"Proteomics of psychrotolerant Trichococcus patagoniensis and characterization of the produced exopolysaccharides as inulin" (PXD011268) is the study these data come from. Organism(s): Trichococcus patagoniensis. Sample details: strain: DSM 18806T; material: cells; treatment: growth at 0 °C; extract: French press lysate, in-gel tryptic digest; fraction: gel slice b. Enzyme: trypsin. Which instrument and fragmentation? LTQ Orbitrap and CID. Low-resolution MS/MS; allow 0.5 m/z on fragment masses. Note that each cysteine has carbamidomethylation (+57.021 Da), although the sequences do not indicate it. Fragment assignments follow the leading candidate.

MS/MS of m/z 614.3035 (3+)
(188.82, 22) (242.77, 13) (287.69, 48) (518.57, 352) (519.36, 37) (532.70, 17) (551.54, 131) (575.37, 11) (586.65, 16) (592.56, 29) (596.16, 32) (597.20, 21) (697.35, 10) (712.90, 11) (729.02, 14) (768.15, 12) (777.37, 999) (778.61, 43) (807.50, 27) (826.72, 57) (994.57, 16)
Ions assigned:
ion	m/z
b2	188.82
y15+++ or y9-H2O++	518.57
y16+++	551.54
y15++ or b16++	777.37
y16++	826.72
Interpretation: GMVPSGASTGEHEAIELR - 90%
Modified residues: none | Chemical formula: C76H125N23O28S | Monoisotopic mass: 1839.8785 Da | Precursor error: +5.5 ppm | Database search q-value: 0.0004 | Protein: Enolase (eno, A0A2T5IN80) | Location: 35-52 | Measured neutral mass: 1839.889 Da | Order not fixed by the main ion series: G1-M2, V3-R18